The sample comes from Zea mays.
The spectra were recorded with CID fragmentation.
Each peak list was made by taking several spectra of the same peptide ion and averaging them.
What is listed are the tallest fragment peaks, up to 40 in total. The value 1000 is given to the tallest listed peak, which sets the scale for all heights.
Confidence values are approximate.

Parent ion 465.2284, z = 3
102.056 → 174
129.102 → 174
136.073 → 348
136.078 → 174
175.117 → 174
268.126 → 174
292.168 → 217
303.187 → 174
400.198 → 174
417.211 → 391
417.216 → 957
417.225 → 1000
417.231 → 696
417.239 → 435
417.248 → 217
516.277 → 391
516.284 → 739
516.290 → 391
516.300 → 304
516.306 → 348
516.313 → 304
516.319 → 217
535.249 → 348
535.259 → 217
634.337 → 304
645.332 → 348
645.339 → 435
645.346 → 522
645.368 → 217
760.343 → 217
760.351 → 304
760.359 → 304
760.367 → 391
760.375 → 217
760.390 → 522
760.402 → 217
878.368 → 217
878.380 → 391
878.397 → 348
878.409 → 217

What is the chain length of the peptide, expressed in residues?
It has 11 residues.

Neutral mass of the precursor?
1392.663 Da. Working: subtract the proton mass 1.00728 from the m/z, then multiply by 3.

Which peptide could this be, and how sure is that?
YKQDVDEVNQR
Probability: 0.99
Other possibilities: n/a

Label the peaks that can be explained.
175.117 y1 +R
303.187 y2 +Q
417.216 y3 +N
516.290 y4 +V
645.332 y5 +E
760.359 y6 +D
292.168 b2 +YK
535.249 b4 +QD
268.126 b4++
634.337 b5 +V
878.397 b7 +DE
400.198 y3-NH3
102.056 imm E
136.078 imm Y